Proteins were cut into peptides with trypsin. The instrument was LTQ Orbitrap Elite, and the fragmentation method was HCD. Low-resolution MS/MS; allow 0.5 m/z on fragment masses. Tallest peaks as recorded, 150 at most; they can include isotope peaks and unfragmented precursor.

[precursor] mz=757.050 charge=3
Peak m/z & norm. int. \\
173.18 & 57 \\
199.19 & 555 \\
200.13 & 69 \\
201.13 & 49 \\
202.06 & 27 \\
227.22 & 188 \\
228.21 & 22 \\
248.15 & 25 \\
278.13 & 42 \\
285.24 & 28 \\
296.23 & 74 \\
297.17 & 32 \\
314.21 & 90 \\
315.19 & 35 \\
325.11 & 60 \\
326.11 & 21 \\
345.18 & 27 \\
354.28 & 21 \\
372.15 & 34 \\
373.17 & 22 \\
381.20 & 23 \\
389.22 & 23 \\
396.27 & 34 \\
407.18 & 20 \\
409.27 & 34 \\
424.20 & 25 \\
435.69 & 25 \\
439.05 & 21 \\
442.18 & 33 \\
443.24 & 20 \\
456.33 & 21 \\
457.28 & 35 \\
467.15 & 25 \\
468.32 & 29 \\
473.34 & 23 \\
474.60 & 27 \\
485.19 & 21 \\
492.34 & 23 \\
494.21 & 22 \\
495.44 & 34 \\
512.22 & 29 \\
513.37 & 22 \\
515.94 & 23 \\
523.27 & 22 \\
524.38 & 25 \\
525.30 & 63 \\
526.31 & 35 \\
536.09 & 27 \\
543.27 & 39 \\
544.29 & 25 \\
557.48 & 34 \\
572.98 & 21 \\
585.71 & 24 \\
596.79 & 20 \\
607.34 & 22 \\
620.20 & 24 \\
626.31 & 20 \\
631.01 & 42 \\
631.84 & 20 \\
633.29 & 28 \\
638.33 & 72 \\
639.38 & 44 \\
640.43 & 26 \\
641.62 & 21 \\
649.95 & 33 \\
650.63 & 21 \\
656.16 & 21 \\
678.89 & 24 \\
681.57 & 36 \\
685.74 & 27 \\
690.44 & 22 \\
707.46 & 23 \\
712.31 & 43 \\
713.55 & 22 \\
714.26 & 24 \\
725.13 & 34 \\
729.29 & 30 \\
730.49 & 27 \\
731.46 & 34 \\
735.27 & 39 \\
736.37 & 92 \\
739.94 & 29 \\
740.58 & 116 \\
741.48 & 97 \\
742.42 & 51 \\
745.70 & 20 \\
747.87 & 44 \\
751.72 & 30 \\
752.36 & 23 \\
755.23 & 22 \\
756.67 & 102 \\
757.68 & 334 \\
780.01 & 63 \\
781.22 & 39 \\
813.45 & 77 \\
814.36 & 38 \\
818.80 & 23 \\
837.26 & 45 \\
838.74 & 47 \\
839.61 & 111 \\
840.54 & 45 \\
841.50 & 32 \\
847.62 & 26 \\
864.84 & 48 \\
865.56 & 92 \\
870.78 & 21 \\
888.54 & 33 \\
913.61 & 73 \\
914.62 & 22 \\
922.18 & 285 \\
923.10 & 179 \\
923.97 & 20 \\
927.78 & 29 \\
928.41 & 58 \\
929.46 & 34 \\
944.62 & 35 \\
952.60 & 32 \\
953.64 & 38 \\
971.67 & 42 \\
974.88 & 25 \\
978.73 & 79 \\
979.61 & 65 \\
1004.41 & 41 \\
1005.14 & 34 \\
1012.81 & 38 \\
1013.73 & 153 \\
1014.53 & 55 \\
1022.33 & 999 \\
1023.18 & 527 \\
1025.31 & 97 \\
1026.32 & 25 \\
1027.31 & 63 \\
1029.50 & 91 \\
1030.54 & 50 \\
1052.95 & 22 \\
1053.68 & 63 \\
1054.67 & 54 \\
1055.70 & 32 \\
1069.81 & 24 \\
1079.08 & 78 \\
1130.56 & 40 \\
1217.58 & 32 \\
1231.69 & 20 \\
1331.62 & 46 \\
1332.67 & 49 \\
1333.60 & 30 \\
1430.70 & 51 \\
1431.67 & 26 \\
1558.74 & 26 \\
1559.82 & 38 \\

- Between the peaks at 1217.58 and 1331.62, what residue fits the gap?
  The step is 114.04; asparagine (N) has residue mass 114.04 and matches it.

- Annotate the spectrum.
  1022.33 [y18 2+], 199.19 [a2], 922.18 [y16 2+], 227.22 [b2], 839.61 [b8], 1029.50 [y8], 314.21 [b3], 813.45 [y6], 296.23 [b3-H2O], 928.41 [y7], 1430.70 [y12], 1030.54 [y8 isotope], 1331.62 [y11], 840.54 [b8 isotope], 278.13 [y2], 1130.56 [y9], 814.36 [y6 isotope], 929.46 [y7 isotope], 1217.58 [y10], 1558.74 [y13], 1431.67 [y12 isotope], 524.38 [b5-NH3], 389.22 [y3-H2O]

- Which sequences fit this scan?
  LISINGIKVNSTTDYNEEMK (high, 99%)

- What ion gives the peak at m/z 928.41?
  m/z 928.41: y7, the last 7 residues (DYNEEMK), charge 1+.

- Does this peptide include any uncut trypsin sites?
  Yes, 1: after K8.